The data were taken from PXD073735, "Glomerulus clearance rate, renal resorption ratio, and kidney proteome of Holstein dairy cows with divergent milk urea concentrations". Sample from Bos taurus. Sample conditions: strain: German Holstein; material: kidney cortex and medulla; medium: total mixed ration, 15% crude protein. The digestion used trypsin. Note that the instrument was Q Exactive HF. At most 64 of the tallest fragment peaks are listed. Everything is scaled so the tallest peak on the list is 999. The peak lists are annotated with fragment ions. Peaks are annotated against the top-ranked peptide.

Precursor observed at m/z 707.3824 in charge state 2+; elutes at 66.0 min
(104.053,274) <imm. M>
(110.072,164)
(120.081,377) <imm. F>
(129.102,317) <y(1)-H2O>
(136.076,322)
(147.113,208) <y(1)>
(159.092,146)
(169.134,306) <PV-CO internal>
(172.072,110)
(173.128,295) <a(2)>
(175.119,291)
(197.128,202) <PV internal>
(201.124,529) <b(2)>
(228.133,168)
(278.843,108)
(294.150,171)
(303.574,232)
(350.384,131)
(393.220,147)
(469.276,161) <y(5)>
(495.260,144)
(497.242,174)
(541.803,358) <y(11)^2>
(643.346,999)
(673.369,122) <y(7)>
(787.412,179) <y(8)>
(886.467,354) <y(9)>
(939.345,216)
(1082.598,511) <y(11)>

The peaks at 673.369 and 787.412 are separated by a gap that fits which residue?
The peaks are 114.043 apart, matching asparagine (N) with residue mass 114.043.

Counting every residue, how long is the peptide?
It has 14 residues.

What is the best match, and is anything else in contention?
* SLMPVVNFGPGPAK: very high

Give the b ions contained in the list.
b2.

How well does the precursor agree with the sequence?
The calculated m/z equals 707.3816; accordingly, the error equals +1.2 ppm.

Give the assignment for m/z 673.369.
That peak, m/z 673.369, is y(7): the last 7 residues (FGPGPAK), charge 1+.